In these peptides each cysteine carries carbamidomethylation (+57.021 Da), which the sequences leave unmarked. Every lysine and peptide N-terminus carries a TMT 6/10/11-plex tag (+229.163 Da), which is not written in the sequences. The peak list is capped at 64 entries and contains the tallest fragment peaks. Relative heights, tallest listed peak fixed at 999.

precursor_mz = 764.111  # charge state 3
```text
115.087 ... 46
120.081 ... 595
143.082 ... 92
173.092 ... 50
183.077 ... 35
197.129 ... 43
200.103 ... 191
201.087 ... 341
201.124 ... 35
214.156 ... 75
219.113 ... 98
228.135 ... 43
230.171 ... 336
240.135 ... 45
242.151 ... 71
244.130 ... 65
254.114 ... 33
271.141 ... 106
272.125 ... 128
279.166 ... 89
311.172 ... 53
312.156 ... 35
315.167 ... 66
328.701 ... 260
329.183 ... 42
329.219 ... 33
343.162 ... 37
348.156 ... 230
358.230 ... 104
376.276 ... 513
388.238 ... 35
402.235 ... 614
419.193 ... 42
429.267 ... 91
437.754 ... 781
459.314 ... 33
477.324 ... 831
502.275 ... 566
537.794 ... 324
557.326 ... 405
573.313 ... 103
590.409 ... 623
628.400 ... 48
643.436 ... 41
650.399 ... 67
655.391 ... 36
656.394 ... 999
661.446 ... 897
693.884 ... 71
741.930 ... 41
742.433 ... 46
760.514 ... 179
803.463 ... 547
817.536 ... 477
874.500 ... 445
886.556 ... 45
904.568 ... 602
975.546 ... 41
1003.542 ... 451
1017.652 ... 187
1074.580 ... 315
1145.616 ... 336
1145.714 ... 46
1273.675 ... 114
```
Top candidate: QAQVFAEAAQLSGVALTK
Estimated probability: 0.99
Also possible: n/a
Mods: only the fixed ones | Calculated mass: 2289.3098 Da | Share of listed intensity explained: 78% | Order not shown by the fragments: none
Peak labels:
```text
115.087 ... 46 internal AA-CO
120.081 ... 595 F immonium
143.082 ... 92 internal AA
173.092 ... 50 internal AE-CO
183.077 ... 35 internal AE-H2O
197.129 ... 43 unknown
200.103 ... 191 internal AQ
201.087 ... 341 internal AE
201.124 ... 35 internal LS
214.156 ... 75 internal QL-CO
219.113 ... 98 internal FA
228.135 ... 43 internal QV
230.171 ... 336 intact tag
240.135 ... 45 unknown
242.151 ... 71 internal QL
244.130 ... 65 internal SGV
254.114 ... 33 internal AEA-H2O
271.141 ... 106 internal AAQ
272.125 ... 128 internal AEA
279.166 ... 89 unknown
311.172 ... 53 internal QLS-H2O
312.156 ... 35 unknown
315.167 ... 66 internal SGVA
328.701 ... 260 unknown
329.183 ... 42 internal QLS
329.219 ... 33 unknown
343.162 ... 37 internal AEAA
348.156 ... 230 internal FAE
358.230 ... 104 b1
376.276 ... 513 y1
388.238 ... 35 unknown
402.235 ... 614 unknown
419.193 ... 42 internal FAEA
429.267 ... 91 b2
437.754 ... 781 unknown
459.314 ... 33 y2-H2O
477.324 ... 831 y2
502.275 ... 566 unknown
537.794 ... 324 unknown
557.326 ... 405 b3
573.313 ... 103 unknown
590.409 ... 623 y3
628.400 ... 48 a4
643.436 ... 41 y4-H2O
650.399 ... 67 unknown
655.391 ... 36 unknown
656.394 ... 999 b4
661.446 ... 897 y4
693.884 ... 71 unknown
741.930 ... 41 unknown
742.433 ... 46 unknown
760.514 ... 179 y5
803.463 ... 547 b5
817.536 ... 477 y6
874.500 ... 445 b6
886.556 ... 45 y7-H2O
904.568 ... 602 y7
975.546 ... 41 a7
1003.542 ... 451 b7
1017.652 ... 187 y8
1074.580 ... 315 b8
1145.616 ... 336 b9
1145.714 ... 46 y9
1273.675 ... 114 b10
```

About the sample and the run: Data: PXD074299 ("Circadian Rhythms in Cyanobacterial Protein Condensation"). Source species: Synechococcus elongatus PCC 7942 = FACHB-805. Recorded for this sample: strain: PCC 7942; time: dusk; extract: insoluble pellet fraction. Proteins were cut into peptides with trypsin. MS2 spectra: HCD, acquired on Orbitrap Fusion Lumos.